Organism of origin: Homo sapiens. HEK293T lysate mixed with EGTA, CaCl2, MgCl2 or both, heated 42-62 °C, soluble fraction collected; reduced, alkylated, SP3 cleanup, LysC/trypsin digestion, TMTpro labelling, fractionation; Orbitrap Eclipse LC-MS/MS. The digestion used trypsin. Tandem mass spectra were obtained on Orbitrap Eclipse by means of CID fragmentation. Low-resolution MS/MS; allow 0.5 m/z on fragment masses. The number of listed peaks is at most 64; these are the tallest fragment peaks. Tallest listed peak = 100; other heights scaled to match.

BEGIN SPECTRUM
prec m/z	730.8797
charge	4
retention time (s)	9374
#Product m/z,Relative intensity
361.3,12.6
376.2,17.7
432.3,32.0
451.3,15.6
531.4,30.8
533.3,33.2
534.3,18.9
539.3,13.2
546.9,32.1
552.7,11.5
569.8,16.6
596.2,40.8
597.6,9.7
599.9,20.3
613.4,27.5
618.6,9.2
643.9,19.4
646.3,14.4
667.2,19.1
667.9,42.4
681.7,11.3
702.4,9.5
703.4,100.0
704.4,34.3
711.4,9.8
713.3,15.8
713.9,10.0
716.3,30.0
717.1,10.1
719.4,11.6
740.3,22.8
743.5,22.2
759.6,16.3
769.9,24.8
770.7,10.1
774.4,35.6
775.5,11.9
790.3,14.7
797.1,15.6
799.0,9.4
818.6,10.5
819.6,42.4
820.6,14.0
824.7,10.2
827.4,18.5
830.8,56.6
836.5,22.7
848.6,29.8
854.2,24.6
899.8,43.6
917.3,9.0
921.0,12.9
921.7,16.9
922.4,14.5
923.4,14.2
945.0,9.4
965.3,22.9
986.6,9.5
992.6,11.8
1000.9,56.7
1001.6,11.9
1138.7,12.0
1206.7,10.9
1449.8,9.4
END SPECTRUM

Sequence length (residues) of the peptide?
21 amino acid residues.

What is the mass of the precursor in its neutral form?
Mass (neutral) 2919.490 Da, computed as (m/z − 1.00728) × 4.

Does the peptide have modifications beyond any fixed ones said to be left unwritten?
Yep: a TMTpro tag on the N-terminus, a TMTpro tag on K1, carbamidomethylation on C3 and carbamidomethylation on C10.

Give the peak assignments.
361.3 is y3; 432.3 is y4; 533.3 is y5; 646.3 is y6; 703.4 is y7; 704.4 is y7 isotope; 769.9 is b8^2; 774.4 is y8; 775.5 is y8 isotope; 819.6 is b9^2; 899.8 is b10^2; 921.7 is y9; 965.3 is b11^2; 992.6 is y10; 1000.9 is b12^2

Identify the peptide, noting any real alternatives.
(+304.21)-K(+304.21)IC(+57.02)ALDDNVC(+57.02)MAFAGLTADAR
Posterior probability: 99%
Other contenders: none in contention